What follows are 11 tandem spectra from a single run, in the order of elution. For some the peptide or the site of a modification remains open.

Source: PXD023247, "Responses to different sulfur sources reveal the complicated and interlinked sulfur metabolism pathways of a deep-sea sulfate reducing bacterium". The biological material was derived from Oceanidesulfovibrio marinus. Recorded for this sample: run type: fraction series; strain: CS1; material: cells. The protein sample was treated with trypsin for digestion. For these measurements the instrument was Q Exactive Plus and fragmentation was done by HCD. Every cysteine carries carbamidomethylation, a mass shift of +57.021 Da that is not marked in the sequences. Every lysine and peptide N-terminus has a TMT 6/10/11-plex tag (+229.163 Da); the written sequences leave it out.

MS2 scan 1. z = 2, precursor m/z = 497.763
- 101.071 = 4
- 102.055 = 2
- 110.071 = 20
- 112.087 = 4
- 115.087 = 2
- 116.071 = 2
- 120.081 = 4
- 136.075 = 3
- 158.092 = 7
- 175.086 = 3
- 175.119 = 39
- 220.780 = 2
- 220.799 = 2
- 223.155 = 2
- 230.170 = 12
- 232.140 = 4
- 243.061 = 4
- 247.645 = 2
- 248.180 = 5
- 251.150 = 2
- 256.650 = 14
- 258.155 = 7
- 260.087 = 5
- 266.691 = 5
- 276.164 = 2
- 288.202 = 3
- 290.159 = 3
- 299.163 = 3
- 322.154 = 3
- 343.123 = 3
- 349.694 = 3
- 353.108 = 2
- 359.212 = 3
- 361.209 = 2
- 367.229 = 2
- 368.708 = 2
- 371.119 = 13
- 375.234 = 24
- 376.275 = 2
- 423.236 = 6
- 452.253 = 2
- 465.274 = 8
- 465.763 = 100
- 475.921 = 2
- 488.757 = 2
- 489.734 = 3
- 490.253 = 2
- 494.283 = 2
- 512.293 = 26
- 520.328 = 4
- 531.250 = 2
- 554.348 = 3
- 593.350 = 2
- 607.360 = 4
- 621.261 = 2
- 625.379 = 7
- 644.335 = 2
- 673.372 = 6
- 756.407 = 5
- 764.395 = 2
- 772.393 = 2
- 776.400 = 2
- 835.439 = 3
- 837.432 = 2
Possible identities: no confident match

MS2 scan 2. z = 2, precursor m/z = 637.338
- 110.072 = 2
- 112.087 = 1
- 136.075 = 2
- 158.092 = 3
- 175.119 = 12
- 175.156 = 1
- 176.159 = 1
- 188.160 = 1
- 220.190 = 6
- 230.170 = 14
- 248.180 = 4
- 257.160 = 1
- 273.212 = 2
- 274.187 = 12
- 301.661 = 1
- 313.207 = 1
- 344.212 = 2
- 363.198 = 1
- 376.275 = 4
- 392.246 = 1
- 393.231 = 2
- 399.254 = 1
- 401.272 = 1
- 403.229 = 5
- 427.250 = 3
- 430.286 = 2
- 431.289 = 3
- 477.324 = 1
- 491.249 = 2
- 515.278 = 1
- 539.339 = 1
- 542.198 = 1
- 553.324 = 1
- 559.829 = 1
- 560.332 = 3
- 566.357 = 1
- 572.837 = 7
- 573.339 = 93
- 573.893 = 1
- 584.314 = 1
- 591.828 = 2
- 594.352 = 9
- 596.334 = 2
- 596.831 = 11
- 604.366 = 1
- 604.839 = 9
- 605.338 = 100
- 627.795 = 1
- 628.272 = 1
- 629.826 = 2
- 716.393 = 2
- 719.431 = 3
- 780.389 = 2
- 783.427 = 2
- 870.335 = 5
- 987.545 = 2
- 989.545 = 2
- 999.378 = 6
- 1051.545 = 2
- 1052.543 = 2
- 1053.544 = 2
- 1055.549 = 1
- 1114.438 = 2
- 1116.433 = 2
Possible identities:
* GGM[+15.9949]PM[+15.9949]YK: fairly high
Calculated mass: 1272.6612 Da | Matched intensity: 35% | Backbone bonds with an ion: 4 of 6
Assignments:
376.28  y1
539.34  y2
783.43  y4
344.21  b2
491.25  b3
719.43  y4-CH4SO
427.25  b3-CH4SO
605.34  parent-CH4SO++
136.08  imm Y
230.17  whole tag

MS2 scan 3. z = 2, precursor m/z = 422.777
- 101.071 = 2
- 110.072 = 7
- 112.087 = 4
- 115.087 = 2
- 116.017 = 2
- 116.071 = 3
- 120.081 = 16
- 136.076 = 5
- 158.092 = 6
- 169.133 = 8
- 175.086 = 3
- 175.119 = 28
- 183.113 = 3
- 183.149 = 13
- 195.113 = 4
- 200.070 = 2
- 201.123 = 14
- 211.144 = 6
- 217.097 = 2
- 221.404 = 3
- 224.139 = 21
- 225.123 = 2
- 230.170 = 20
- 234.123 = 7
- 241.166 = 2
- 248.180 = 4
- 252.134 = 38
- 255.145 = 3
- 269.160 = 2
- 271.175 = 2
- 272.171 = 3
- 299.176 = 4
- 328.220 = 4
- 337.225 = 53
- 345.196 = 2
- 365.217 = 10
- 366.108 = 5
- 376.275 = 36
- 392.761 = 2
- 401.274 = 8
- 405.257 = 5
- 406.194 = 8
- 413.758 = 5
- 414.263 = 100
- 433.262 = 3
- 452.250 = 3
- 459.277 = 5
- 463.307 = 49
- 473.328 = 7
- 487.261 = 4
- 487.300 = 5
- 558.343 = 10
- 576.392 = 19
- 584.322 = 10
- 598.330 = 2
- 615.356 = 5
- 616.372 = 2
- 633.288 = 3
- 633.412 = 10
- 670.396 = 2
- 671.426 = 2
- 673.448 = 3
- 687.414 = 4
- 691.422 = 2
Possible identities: unknown

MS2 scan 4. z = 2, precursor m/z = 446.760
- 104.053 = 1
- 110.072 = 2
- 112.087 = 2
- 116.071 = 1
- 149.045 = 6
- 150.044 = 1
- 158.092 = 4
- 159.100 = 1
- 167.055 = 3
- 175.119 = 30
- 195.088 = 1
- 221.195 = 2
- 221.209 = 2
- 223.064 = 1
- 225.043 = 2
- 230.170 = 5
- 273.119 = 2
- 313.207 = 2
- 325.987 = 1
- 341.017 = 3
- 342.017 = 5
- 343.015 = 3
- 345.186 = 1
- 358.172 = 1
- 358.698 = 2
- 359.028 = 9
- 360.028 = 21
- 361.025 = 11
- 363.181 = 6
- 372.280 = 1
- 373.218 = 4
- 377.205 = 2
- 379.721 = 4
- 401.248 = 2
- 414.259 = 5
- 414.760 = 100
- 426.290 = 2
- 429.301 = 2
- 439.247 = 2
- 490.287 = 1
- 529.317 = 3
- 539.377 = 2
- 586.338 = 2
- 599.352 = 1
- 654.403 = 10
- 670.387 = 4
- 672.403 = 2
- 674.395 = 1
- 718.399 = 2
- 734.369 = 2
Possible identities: none found

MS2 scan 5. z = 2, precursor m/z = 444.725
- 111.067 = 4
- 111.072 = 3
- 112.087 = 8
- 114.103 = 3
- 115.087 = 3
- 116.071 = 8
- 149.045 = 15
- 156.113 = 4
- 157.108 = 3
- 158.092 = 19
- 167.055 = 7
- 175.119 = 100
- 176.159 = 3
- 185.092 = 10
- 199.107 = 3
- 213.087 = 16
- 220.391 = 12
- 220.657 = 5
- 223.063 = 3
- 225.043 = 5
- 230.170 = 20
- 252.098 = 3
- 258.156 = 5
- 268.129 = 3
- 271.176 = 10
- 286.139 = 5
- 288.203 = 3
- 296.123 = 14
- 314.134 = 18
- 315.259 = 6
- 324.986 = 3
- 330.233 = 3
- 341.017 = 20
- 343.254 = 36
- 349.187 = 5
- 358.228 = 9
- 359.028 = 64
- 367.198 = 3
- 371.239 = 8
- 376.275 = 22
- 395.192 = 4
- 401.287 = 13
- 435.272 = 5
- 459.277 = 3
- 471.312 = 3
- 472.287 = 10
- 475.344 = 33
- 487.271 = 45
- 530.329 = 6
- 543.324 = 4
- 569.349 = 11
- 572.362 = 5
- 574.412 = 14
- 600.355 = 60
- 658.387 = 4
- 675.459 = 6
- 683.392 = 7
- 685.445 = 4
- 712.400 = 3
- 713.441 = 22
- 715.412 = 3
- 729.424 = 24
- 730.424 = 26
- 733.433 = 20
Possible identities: unidentified

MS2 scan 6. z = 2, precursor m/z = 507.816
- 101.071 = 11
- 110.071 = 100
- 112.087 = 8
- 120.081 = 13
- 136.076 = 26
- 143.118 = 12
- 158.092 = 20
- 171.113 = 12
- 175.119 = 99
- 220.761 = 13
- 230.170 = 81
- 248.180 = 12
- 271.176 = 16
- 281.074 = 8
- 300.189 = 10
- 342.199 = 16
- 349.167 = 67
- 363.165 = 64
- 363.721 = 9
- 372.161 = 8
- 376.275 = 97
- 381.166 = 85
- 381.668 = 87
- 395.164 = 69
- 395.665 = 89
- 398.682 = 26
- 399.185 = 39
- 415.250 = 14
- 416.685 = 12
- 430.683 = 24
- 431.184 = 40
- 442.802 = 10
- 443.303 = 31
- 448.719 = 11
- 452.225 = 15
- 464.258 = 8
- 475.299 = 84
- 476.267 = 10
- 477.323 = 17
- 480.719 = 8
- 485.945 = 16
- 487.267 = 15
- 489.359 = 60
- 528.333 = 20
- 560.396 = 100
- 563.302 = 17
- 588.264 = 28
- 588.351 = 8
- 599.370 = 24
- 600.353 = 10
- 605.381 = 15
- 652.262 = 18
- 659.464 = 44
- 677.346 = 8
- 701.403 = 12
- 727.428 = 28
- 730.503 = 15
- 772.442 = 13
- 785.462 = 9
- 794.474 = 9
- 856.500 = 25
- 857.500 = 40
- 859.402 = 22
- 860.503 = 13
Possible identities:
* GQIAQIR: medium
Assignments:
175.12  y1
415.25  b2
528.33  b3
599.37  b4
727.43  b5
158.09  y1-NH3
271.18  y2-NH3
101.07  imm Q
112.09  imm R-NH3
230.17  whole tag
Likely also present: EQLTAM[+15.9949]QTK [z=3] - y1 376.28, y2 477.32, b2 487.27, b3 600.35, y3 605.38, b4 701.40, b5 772.44

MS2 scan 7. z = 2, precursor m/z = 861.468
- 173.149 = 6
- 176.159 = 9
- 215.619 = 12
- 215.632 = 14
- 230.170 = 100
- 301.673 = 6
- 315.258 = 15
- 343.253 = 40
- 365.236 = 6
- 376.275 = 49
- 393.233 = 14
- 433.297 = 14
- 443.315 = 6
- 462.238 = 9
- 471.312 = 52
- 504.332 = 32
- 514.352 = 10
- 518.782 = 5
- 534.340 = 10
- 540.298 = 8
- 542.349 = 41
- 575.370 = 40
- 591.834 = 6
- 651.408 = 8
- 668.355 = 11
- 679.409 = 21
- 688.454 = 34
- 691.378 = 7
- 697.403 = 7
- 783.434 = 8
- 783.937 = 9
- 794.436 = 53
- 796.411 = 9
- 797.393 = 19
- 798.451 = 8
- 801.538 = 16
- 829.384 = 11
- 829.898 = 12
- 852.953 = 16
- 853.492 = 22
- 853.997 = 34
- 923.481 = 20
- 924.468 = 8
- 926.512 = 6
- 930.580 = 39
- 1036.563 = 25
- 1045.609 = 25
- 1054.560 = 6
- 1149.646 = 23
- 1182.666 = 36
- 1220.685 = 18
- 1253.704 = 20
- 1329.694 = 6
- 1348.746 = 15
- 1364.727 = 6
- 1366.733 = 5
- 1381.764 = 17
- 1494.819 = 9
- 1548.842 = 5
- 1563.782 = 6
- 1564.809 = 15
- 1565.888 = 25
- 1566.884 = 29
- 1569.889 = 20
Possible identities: unknown

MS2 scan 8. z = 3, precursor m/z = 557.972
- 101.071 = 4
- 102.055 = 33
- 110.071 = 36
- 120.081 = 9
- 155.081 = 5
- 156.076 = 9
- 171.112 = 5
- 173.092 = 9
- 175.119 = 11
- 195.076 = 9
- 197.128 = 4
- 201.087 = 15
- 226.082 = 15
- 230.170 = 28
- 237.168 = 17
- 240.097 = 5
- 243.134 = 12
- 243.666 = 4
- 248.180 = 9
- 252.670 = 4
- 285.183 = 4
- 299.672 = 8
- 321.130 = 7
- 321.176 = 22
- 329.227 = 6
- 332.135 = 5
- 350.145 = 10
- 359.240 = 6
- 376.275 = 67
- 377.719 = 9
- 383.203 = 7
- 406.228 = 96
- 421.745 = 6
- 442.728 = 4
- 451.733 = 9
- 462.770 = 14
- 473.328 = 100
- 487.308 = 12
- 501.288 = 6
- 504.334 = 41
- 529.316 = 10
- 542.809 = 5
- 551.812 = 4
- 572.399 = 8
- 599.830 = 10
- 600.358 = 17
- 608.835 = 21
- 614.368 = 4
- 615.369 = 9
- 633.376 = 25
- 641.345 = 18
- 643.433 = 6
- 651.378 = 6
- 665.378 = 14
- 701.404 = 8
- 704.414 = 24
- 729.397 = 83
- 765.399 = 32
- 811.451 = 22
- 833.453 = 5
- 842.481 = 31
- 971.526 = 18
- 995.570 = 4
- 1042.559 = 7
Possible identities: unassigned

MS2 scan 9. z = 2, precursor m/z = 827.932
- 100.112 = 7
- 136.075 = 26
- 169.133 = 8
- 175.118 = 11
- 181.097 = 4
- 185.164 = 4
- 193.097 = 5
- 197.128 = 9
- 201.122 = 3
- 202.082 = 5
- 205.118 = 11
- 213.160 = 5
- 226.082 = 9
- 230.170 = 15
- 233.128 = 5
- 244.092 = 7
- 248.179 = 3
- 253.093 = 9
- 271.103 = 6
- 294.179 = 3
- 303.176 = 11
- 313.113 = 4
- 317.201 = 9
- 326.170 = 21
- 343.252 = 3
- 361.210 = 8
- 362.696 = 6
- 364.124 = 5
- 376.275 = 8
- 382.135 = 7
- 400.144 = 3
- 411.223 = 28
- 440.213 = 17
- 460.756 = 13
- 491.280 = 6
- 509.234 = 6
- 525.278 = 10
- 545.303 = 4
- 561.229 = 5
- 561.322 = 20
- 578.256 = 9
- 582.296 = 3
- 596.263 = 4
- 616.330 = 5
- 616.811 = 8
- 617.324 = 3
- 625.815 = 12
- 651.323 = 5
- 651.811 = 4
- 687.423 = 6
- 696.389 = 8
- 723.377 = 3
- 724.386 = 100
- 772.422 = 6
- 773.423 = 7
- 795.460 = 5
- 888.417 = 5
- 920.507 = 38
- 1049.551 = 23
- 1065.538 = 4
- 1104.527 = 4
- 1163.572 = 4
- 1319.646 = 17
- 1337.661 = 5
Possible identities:
* SPFYPVENSSIVS: high
Calculated mass: 1653.8453 Da | Matched intensity: 49% | Backbone bonds with an ion: 7 of 12
Assignments:
205.12  y2
317.20  b1
561.32  b3
724.39  b4
920.51  b6
1049.55  b7
1337.66  b10
1319.65  b10-H2O
696.39  a4
326.17  int. PVE
440.21  int. PVEN
136.08  imm Y
230.17  whole tag

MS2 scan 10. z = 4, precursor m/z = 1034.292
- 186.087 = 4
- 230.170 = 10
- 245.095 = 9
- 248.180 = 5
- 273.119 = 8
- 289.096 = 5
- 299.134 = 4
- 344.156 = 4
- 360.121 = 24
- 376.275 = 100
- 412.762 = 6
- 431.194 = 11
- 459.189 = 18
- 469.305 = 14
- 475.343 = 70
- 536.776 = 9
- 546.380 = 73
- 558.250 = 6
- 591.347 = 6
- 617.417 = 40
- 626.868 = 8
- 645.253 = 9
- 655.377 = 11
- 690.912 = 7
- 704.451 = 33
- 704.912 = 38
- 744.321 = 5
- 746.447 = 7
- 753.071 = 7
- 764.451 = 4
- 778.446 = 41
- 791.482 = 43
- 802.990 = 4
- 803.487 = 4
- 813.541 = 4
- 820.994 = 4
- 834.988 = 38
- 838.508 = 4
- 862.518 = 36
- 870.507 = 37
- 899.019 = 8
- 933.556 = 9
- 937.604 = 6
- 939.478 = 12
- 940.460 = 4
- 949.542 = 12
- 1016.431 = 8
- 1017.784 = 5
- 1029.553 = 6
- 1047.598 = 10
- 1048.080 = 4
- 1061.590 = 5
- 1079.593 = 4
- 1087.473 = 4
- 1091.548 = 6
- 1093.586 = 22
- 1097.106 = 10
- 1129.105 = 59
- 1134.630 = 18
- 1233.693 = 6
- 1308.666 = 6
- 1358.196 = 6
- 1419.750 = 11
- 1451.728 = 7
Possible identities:
* LRPVELPM[+15.9949]AGVFLAGTCQAPM[+15.9949]DVGEVSNAASSAAVK: high
Calculated mass: 4133.1365 Da | Matched intensity: 86% | Backbone bonds with an ion: 27 of 35
Assignments:
376.28  y1
475.34  y2
546.38  y3
617.42  y4
704.45  y5
791.48  y6
862.52  y7
933.56  y8
1047.60  y9
1134.63  y10
1233.69  y11
1419.75  y13
939.48  y17++
412.76  b5++
937.60  b6
469.31  b6++
591.35  b8++
626.87  b9++
655.38  b10++
704.91  b11++
778.45  b12++
834.99  b13++
870.51  b14++
899.02  b15++
949.54  b16++
1029.55  b17++
1093.59  b18++
1129.11  b19++
1308.67  b22++
1358.20  b23++
186.09  int. NA
245.10  int. PM[+15.9949]
273.12  int. SNA
289.10  int. CQ
344.16  int. SNAA
360.12  int. PM[+15.9949]D
459.19  int. PM[+15.9949]DV
645.25  int. PM[+15.9949]DVGE
230.17  whole tag

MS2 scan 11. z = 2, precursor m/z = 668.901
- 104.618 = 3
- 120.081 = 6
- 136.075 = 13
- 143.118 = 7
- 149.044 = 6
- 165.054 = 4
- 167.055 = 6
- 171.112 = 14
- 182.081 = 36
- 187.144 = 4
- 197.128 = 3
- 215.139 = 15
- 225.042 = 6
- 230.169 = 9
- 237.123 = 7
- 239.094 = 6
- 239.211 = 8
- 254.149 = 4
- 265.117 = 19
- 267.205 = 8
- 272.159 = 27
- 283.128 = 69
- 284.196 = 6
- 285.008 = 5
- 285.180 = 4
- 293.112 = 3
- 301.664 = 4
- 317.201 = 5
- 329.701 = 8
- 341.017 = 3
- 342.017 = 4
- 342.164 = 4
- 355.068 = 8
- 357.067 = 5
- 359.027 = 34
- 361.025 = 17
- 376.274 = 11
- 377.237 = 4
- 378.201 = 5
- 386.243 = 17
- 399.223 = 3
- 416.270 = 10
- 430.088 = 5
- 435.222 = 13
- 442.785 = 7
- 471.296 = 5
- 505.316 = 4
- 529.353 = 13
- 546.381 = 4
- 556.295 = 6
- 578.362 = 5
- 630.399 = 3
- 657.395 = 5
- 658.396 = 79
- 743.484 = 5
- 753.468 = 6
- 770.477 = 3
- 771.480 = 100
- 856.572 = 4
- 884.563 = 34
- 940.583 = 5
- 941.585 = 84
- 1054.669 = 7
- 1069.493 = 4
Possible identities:
* SVLELIGLTY: high
Calculated mass: 1335.7853 Da | Matched intensity: 71% | Backbone bonds with an ion: 9 of 9
Assignments:
182.08  y1
283.13  y2
317.20  b1
416.27  b2
529.35  b3
658.40  b4
771.48  b5
884.56  b6
941.59  b7
1054.67  b8
265.12  y2-H2O
378.20  y3-H2O
435.22  y4-H2O
753.47  b5-H2O
630.40  a4
743.48  a5
856.57  a6
143.12  int. IG-CO
171.11  int. IG
187.14  int. LT-CO
197.13  int. LT-H2O
215.14  int. LT
254.15  int. GLT-H2O
272.16  int. GLT
284.20  int. LIG
136.08  imm Y
230.17  whole tag